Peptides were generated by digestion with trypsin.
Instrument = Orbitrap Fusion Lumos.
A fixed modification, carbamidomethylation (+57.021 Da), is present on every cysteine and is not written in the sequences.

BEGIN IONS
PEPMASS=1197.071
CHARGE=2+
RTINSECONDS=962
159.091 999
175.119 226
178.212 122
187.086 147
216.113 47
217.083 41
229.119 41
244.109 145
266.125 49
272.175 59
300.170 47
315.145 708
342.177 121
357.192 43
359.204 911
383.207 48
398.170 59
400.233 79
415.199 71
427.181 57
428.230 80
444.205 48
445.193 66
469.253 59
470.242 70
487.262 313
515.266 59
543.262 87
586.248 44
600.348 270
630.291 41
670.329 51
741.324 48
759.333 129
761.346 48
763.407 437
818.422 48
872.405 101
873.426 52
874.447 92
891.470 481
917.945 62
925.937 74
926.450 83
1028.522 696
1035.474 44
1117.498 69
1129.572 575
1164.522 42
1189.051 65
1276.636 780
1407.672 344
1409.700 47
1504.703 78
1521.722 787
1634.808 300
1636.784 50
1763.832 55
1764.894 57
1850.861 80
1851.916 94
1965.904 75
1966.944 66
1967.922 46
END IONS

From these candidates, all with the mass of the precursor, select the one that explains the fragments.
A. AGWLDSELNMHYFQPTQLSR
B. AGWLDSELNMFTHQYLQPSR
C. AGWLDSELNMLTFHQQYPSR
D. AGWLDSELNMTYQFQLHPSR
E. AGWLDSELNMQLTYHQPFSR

Select B (AGWLDSELNMFTHQYLQPSR). Matches among the b and y ions: 16 for A, 23 for B, 17 for C, 17 for D and 16 for E.

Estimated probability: 0.99
Ion assignments:
  159.091 W immonium
  359.204 y3
  1521.722 y12
  1276.636 y10
  315.145 b3
  1028.522 y8
  1129.572 y9
  891.470 y7
  763.407 y6
  1407.672 y11
  487.262 y4
  1634.808 y13
  600.348 y5
  175.119 y1
  244.109 GW internal
  759.333 b7
  342.177 y3-NH3
  872.405 b8
  874.447 y7-NH3
  543.262 b5
  428.230 b4
  1850.861 y15
  400.233 a4
  1504.703 y12-NH3
  1965.904 y16
  925.937 y15²⁺
  415.199 WLD internal
  470.242 y4-NH3
  1117.498 b10
  445.193 LDSE internal
  272.175 WL-CO internal
  469.253 y4-H2O
  1763.832 y14
  873.426 y14-H2O²⁺
  266.125 HQ internal
  741.324 b7-H2O
  444.205 SELN internal
  300.170 WL internal
  216.113 GW-CO internal
  357.192 GWL internal
  229.119 LD internal
  630.291 b6
  217.083 SE internal